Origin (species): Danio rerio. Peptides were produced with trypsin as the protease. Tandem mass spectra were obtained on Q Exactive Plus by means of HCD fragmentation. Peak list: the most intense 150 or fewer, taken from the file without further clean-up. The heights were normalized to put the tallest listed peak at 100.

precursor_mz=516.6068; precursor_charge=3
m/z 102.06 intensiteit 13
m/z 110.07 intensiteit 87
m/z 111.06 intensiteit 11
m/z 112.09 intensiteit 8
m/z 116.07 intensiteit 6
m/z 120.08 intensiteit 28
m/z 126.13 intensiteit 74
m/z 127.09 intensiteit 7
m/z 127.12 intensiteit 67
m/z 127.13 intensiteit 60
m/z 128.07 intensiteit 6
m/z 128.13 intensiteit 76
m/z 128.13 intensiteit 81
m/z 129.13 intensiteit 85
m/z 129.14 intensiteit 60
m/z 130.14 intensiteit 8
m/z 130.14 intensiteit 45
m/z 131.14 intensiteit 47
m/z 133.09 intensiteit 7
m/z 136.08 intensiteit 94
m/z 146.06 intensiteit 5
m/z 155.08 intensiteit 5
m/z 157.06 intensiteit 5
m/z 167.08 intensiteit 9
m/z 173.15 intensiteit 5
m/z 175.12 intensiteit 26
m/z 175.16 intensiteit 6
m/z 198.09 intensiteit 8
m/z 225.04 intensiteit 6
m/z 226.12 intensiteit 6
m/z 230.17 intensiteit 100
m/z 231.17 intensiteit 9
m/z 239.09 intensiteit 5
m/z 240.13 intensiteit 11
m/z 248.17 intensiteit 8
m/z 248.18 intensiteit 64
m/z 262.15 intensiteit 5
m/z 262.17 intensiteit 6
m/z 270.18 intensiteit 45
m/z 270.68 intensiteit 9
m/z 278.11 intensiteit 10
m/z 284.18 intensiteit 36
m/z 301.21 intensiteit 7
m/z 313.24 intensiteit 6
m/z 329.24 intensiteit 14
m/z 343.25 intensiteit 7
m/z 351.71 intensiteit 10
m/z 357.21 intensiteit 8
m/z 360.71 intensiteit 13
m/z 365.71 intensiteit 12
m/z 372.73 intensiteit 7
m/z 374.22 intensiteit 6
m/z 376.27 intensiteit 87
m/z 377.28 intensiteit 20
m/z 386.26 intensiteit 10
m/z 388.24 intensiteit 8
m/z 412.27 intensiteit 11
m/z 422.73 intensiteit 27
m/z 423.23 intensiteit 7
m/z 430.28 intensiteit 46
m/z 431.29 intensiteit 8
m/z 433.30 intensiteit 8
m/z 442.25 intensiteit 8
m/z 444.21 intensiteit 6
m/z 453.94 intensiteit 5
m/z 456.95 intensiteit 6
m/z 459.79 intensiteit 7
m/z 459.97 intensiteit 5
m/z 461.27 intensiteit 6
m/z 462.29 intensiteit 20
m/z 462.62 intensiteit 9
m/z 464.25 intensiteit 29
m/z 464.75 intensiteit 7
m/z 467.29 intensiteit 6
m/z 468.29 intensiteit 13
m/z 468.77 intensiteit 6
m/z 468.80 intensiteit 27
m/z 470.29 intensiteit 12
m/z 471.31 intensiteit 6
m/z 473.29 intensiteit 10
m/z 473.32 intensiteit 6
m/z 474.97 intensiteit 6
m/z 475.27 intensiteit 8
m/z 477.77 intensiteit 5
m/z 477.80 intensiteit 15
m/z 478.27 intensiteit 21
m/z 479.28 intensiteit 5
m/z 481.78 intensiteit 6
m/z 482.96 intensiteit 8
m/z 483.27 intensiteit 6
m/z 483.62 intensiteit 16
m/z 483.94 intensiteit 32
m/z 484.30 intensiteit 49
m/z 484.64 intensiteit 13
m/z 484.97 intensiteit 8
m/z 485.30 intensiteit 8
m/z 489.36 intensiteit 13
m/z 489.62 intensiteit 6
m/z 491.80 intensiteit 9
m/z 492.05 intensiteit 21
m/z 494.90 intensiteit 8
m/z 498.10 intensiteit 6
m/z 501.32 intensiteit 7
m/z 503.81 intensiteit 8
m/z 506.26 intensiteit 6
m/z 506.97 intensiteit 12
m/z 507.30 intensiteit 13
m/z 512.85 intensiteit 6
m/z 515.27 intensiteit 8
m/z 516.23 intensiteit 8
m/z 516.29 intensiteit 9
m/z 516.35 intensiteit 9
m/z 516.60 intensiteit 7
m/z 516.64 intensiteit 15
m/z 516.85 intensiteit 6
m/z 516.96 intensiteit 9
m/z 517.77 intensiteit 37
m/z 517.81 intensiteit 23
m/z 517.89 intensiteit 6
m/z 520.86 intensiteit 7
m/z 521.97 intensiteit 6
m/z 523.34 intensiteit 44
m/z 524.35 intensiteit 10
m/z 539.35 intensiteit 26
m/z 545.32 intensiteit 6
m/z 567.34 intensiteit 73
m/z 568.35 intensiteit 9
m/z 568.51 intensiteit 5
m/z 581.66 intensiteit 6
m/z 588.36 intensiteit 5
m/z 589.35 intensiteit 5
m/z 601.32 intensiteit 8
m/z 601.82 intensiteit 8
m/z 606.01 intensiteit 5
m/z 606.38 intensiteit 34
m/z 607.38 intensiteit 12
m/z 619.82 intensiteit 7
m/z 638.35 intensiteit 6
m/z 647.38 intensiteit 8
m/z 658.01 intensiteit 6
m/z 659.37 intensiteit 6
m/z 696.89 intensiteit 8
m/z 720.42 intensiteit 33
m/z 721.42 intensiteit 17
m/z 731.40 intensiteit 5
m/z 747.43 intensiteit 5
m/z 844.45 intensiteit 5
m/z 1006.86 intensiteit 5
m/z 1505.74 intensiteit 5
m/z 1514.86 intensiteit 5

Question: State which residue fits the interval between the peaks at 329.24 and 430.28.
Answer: It works out to 101.04, which fits threonine (T) (residue mass 101.05).

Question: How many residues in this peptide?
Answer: Residues: 8.

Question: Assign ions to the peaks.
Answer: whole tag at 230.17 | immonium Y at 136.08 | immonium H at 110.07 | y1 at 376.27 | tag reporter at 129.13 | tag reporter at 128.13 | tag reporter at 128.13 | tag reporter at 126.13 | b3 at 567.34 | tag reporter at 127.12 | tag reporter at 127.13 | tag reporter at 129.14 | tag reporter at 131.14 | b2 at 430.28 | tag reporter at 130.14 | y2 at 523.34 | b3²⁺ at 284.18 | y3-H3PO4 at 606.38 | y4-H3PO4 at 720.42 | precursor-H3PO4³⁺ at 483.94 | b6-H3PO4²⁺ at 464.25 | immonium F at 120.08 | b5²⁺ at 422.73 | a3 at 539.35 | y1+i at 377.28 | y4-H3PO4+i at 721.42 | b1 at 329.24 | y4-H3PO4²⁺ at 360.71 | y3-H3PO4+i at 607.38 | b4²⁺ at 365.71 | b2-H2O at 412.27 | y2+i at 524.35 | internal YN at 278.11 | b3+i at 568.35 | whole tag+i at 231.17 | b2+i at 431.29 | y5-H3PO4²⁺ at 442.25 | tag reporter at 130.14 | b6-H3PO4²⁺+i at 464.75 | precursor³⁺ at 516.60 | b5²⁺+i at 423.23 | y2²⁺ at 262.17 | b5 at 844.45

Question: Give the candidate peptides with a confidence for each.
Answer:
#1 (tmt)-VTHYNT(ph)FK(tmt) 99%

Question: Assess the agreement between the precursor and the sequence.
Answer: That is an error of +2.3 ppm, since the calculated m/z is 516.6056.